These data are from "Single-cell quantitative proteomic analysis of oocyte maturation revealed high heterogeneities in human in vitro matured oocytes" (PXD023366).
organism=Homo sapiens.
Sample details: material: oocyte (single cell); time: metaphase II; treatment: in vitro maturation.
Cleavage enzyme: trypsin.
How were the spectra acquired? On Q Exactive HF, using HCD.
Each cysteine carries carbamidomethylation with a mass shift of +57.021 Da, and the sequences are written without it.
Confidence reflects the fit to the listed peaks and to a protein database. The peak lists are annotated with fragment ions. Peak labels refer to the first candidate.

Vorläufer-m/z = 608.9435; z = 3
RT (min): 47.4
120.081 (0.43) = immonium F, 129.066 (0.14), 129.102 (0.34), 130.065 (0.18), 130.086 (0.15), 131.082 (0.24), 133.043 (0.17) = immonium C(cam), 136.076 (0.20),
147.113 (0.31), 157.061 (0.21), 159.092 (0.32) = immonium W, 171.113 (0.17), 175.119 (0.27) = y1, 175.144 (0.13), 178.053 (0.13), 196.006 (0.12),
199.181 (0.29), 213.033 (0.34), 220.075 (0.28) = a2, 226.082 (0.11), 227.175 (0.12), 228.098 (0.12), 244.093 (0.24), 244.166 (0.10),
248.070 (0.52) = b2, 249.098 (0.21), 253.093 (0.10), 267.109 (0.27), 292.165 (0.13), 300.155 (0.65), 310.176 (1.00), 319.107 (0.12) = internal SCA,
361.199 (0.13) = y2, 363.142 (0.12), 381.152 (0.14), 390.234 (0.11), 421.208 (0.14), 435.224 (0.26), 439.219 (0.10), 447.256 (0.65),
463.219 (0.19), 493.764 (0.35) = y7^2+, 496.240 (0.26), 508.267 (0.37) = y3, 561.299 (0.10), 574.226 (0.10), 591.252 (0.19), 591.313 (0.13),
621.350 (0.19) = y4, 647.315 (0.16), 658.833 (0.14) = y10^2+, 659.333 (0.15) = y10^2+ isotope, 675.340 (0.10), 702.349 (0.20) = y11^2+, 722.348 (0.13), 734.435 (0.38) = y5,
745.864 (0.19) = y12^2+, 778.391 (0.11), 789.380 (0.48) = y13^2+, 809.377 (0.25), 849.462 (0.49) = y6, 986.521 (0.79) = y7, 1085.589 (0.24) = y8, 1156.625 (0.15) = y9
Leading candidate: SCSSSCAVHDLIFWR [99%]
Mods: only the fixed ones
Matched intensity: 41%
Bonds covered: 13 of 14
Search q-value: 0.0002
Residues whose order the peaks leave open: S1-C2